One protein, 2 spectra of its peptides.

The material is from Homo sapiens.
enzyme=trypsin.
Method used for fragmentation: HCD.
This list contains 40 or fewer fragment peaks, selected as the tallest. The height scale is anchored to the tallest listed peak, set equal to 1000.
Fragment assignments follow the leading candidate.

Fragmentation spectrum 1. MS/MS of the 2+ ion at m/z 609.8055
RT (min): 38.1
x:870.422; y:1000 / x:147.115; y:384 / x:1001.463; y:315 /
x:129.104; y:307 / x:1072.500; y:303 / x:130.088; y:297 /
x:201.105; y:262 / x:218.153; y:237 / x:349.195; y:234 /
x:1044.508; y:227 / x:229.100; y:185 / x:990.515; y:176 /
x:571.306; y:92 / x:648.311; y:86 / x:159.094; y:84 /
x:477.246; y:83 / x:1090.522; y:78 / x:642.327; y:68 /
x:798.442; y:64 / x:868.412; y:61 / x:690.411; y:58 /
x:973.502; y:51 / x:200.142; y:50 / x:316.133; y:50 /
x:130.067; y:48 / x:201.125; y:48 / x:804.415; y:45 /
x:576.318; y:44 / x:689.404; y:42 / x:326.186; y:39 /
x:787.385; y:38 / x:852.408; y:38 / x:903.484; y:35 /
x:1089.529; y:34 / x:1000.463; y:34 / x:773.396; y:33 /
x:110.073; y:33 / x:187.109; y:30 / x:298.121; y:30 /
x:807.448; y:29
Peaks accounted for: y1 = 147.115 | y2 = 218.153 | y3 = 349.195 | y6 = 648.311 | y7 = 804.415 | y8 = 903.484 | y9 = 990.515 | b1 = 229.100 | b2 = 316.133 | b4 = 571.306 | b7 = 870.422 | b8 = 1001.463 | b9 = 1072.500 | y1-H2O = 129.104 | y1-NH3 = 130.088 | y2-H2O = 200.142 | y2-NH3 = 201.125 | y7-NH3 = 787.385 | b2-H2O = 298.121 | b7-H2O = 852.408 | a1 = 201.105 | a9 = 1044.508 | int(SV) = 187.109 | imm(W) = 159.094
Candidate sequences: {"[+42.0106]-WSVRPSDMAK": "near certain"}

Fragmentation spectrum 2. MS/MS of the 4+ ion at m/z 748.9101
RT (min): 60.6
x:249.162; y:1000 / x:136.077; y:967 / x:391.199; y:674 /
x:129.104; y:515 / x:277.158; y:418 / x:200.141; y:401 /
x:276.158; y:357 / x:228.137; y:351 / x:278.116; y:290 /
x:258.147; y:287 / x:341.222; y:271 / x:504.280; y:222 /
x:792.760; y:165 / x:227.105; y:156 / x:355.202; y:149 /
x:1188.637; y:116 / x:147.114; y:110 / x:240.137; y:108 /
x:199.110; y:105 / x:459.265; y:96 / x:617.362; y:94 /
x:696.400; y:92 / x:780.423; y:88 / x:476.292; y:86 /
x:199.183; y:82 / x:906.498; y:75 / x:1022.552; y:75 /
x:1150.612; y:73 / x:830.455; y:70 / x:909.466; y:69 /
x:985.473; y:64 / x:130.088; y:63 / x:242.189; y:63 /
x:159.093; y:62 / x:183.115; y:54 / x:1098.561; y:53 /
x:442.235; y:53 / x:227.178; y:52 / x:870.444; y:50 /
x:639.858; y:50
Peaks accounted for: y1 = 147.114 | y2 = 276.158 | y6 = 780.423 | y7 = 909.466 | y8 = 1022.552 | y9 = 1150.612 | y10^2+ = 639.858 | y11^2+ = 696.400 | b2 = 277.158 | b3 = 391.199 | b19^2+ = 1188.637 | b19^3+ = 792.760 | b20^3+ = 830.455 | b22^3+ = 906.498 | y1-H2O = 129.104 | y1-NH3 = 130.088 | y2-H2O = 258.147 | a2 = 249.162 | int(PE-CO) = 199.110 | int(LL-CO) = 199.183 | int(NL-CO) = 200.141 | int(PE) = 227.105 | int(LL) = 227.178 | int(NL) = 228.137 | int(LK) = 242.189 | int(YN) = 278.116 | int(NLL) = 341.222 | int(PEK) = 355.202 | int(PEKS) = 442.235 | imm(Y) = 136.077 | imm(W) = 159.093
Candidate sequences: {"LYNLLPEKSWEIDLKQLEYLIDEK": "near certain"}

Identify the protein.
Tyrosine aminotransferase (TAT, P17735).

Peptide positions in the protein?
WSVRPSDMAK (41-50), LYNLLPEKSWEIDLKQLEYLIDEK (185-208).

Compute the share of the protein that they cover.
The coverage comes to 34 of 454 residues, or 7%.